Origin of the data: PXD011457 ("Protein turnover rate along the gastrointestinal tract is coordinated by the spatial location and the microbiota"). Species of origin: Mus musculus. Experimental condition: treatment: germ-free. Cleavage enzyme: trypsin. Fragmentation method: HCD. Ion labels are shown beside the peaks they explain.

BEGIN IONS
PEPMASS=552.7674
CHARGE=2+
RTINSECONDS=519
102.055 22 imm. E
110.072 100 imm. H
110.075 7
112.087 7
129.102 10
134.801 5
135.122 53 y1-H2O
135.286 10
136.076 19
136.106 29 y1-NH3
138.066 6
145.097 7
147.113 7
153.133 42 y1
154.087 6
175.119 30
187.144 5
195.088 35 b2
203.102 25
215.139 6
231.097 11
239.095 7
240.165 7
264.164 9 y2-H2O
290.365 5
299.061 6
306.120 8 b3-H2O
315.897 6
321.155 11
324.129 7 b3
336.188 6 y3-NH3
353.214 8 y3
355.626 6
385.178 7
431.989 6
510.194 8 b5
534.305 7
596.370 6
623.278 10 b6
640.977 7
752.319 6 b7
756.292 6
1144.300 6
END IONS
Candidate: HGEEGIEAEK[+6.0201], secure, 99%
Calculated monoisotopic mass: 1103.5190 Da | Explained intensity: 57% | Species: Mus musculus | Measured neutral mass: 1103.520 Da | Order not fixed by the main ion series: H1-G2, E4-G5, A8-E9